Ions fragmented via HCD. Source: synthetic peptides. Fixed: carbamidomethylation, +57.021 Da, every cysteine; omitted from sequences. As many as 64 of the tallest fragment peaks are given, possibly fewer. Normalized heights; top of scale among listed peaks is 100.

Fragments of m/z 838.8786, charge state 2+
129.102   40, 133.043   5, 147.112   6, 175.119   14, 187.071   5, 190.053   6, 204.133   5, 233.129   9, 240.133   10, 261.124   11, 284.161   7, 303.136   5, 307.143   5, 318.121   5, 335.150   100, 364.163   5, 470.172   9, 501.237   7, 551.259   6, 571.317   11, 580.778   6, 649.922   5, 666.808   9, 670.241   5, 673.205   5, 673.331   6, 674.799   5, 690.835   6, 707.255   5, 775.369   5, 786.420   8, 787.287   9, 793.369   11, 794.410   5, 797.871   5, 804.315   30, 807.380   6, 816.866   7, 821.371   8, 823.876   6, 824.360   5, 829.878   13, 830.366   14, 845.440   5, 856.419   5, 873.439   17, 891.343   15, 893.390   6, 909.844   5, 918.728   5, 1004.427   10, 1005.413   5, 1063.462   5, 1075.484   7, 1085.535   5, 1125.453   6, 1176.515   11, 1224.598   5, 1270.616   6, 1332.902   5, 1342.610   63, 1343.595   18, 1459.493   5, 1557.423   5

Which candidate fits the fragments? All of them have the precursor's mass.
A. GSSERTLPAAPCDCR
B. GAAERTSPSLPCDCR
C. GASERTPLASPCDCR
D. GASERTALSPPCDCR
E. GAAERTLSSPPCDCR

Answer D: GASERTALSPPCDCR.

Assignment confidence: 99%
Peaks accounted for: 335.150 y_2, 1342.610 b_13, 804.315 y_6, 873.439 b_9, 891.343 y_7, 830.366 prec-NH3++, 175.119 y_1, 829.878 prec-H2O++, 1176.515 y_10, 1004.427 y_8, 787.287 y_6-NH3, 666.808 y_11++, 470.172 int(PPCD), 786.420 b_8, 501.237 b_5, 1075.484 y_9, 673.331 b_7, 856.419 b_9-NH3, 318.121 y_2-NH3, 707.255 y_5, 133.043 imm C(cam)